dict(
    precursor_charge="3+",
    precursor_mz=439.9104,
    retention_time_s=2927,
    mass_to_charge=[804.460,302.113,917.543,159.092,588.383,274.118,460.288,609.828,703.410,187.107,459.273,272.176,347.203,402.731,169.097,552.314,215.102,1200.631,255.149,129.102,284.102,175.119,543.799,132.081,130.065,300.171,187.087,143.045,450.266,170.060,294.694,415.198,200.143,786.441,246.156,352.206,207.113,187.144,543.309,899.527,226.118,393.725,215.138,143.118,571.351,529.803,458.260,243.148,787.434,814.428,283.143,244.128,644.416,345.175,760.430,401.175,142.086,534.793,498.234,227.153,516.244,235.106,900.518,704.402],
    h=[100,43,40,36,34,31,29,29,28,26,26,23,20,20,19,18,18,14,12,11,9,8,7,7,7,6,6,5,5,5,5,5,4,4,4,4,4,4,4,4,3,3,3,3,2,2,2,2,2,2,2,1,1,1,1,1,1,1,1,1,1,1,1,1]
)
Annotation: y(1) (175.119), y(2) (246.156), y(3) (347.203), y(4) (460.288), y(5) (588.383), y(5)^2 (294.694), y(6) (703.410), y(6)^2 (352.206), y(7) (804.460), y(7)^2 (402.731), y(8) (917.543), y(8)^2 (459.273), y(9)^2 (552.314), y(10)^2 (609.828), b(2) (215.102), y(5)-NH3 (571.351), y(7)-H2O (786.441), y(7)-NH3 (787.434), y(7)-H2O^2 (393.725), y(8)-H2O (899.527), y(8)-NH3 (900.518), y(8)-H2O^2 (450.266), y(9)-H2O^2 (543.309), y(9)-NH3^2 (543.799), y(10)-H2O (1200.631), a(2) (187.107), int LT-CO (187.144), int LT (215.138), int DK (244.128), int WL-CO (272.176), int DW-CO (274.118), int WL (300.171), int DW (302.113), int TDK (345.175), int DWL (415.198), int LTDK (458.260), int DWLT (516.244), imm W (159.092)
Best hit: VDWLTDKLTAR [99%]
PTMs: none | Precursor error: +0.4 ppm | Share of listed intensity explained: 84% | Backbone bonds with an ion: 10 of 10 | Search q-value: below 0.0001 | Protein match: ATP-dependent RNA helicase eIF4A (SMACR_00367, A0A8S8ZRD4) | Location: 276-286 | Organism: Sordaria macrospora | Residues whose order the peaks leave open: none

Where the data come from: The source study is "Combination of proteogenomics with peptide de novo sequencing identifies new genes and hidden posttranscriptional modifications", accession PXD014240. Organism of origin: Sordaria macrospora. Proteins were digested with trypsin.